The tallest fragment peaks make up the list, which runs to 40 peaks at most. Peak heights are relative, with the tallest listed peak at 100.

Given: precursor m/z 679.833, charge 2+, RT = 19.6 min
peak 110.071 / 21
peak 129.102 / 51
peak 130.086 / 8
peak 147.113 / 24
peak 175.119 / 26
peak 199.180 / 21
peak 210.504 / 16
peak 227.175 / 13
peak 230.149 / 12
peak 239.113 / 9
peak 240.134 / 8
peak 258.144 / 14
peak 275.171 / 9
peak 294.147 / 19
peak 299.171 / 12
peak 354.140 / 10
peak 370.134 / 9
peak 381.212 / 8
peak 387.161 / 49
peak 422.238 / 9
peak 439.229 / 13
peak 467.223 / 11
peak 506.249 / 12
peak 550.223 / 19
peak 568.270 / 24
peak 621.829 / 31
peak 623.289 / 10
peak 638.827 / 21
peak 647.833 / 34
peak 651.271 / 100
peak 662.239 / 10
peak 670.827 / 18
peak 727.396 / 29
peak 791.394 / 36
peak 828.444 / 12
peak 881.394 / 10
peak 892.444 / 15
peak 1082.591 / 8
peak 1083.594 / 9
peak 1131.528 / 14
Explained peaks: Imm-H at 110.071 | y1-H2O at 129.102 | y1-NH3 at 130.086 | y1 at 147.113 | y2-CH4SO at 230.149 | y2 at 294.147 | internal TDH at 354.140 | a4 at 439.229 | b4 at 467.223 | y9-H2O++ at 506.249 | b5 at 568.270 | y11++ at 623.289 | precursor-CH4SO++ at 647.833 | precursor-H2O++ at 670.827 | y7-CH4SO at 727.396 | y7 at 791.394 | y8-CH4SO at 828.444 | b8 at 881.394 | y8 at 892.444
Proposed peptide: ITDHTPSELAM[Oxidation]K
Conf.: almost certain
Could also be: none found
PTMs: oxidation on M11
Calculated monoisotopic mass: 1357.6548 Da
Backbone bonds with an ion: 6 of 11
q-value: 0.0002
Protein: Fructose-bisphosphate aldolase (LOC116288771, A0A6P8H7K2)
Location: 151-162
Stretches of unproven order: T2-H4, P6-E8, L9-A10

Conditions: Sample species: Actinia fragacea. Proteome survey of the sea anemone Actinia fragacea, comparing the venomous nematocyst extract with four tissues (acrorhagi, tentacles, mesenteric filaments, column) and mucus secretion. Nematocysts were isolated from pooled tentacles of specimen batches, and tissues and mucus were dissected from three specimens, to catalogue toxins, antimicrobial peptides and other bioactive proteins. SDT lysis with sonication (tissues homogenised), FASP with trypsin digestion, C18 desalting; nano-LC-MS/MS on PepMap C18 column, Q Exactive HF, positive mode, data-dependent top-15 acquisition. Conditions of this sample: material: nematocysts; extract: SDT buffer protein extract, trypsin digest. The enzyme used for digestion was trypsin. The experiment used Q Exactive HF as its mass spectrometer.